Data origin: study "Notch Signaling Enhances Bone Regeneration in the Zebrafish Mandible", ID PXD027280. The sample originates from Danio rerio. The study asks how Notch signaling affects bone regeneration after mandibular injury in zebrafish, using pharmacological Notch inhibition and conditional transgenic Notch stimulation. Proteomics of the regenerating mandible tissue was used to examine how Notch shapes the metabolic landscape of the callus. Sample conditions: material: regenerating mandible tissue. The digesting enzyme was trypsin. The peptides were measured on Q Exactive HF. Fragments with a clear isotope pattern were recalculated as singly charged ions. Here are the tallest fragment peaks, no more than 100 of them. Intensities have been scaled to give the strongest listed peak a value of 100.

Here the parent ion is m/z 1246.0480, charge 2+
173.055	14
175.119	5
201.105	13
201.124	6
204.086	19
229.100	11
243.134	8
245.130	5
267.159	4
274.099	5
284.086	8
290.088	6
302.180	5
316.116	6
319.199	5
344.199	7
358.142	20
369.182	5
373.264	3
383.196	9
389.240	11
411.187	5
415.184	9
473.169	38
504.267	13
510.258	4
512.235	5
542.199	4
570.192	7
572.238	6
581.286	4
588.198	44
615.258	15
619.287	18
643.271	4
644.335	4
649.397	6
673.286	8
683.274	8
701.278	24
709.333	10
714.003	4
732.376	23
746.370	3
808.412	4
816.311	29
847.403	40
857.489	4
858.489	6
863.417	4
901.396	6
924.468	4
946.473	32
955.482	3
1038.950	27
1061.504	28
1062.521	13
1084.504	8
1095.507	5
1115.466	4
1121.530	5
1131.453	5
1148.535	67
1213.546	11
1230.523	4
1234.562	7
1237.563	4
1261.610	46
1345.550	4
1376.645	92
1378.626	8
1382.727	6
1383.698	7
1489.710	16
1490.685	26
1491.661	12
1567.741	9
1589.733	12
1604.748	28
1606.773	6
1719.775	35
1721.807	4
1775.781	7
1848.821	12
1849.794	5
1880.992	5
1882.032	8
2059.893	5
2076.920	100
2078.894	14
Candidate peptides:
  DGELPMEDDIDLSDVDLDDLEK | 0.99
Mods: none
Chemical formula: C103H163N23O46S
Monoisotopic mass: 2490.0843 Da
Matched intensity: 66%
From protein: Protein disulfide-isomerase A6 (pdia6, Q803F3)
Organism: Danio rerio
Measured neutral mass: 2490.081 Da
Residues the ladder does not order: D1-G2, L20-K22
Ions assigned: 389.240 = y3, 504.267 = y4, 619.287 = y5, 732.376 = y6, 847.403 = y7, 946.473 = y8, 1061.504 = y9, 1148.535 = y10, 1261.610 = y11, 1376.645 = y12, 1489.710 = y13, 1604.748 = y14, 1719.775 = y15, 1848.821 = y16, 2076.920 = y18, 1038.950 = y18++, 1095.507 = y19++, 173.055 = b2, 415.184 = b4, 512.235 = b5, 643.271 = b6, 1115.466 = b10, 2059.893 = y18-NH3, 284.086 = b3-H2O, 274.099 = a3, 201.105 = int PM-CO, 201.124 = int LS, 229.100 = int PM, 243.134 = int EL, 358.142 = int PME, 473.169 = int PMED, 588.198 = int PMEDD, 701.278 = int PMEDDI